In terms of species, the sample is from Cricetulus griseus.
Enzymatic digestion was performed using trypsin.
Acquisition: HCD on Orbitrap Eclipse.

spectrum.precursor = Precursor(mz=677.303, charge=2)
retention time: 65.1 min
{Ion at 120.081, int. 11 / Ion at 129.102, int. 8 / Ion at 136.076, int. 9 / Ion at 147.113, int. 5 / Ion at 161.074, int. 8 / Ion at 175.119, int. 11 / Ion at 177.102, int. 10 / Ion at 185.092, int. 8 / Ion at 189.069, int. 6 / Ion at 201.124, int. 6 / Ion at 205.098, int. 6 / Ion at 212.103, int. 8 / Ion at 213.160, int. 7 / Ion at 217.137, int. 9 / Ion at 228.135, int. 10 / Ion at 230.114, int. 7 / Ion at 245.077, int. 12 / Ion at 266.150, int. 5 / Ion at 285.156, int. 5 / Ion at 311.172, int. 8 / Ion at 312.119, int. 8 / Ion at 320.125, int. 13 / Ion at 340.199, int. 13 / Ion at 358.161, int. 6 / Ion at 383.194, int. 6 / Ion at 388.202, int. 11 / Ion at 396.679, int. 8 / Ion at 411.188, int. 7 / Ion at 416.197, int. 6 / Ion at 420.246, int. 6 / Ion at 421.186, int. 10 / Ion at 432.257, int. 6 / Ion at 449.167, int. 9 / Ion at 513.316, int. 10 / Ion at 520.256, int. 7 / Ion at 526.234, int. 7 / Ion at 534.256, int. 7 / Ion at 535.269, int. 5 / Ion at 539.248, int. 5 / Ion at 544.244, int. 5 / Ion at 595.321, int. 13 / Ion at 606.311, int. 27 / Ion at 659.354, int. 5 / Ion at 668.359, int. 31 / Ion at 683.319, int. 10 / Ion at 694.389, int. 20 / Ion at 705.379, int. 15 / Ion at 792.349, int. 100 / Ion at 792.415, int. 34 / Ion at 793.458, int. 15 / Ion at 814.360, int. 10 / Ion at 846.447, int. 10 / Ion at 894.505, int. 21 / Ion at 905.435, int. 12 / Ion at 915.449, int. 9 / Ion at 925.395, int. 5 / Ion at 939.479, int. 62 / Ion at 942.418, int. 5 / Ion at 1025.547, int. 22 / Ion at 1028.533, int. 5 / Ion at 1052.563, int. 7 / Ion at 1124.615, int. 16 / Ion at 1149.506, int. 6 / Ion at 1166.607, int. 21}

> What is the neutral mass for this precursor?
Neutral mass: 1352.591 Da; formula: (m/z − 1.00728) × 2.

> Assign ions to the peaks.
792.349 (y6) | 320.125 (b3) | 905.435 (y7) | 120.081 (Imm-F) | 175.119 (y1) | 177.102 (a2) | 449.167 (b4) | 396.679 (y6++) | 358.161 (DEL internal) | 205.098 (b2) | 1149.506 (y9) | 544.244 (b5-H2O)

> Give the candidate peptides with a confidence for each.
GFDELPLC(cam)SC(cam)R
Confidence: confident, 99%
Looks chimeric with: GMGGLFSVGETTAK [z=2] - 147.113 (y1) | 189.069 (b2) | 416.197 (b5) | 420.246 (y4) | 606.311 (y6) | 705.379 (y7) | 792.415 (y8) | 939.479 (y9) | 1052.563 (y10) | 1166.607 (y12)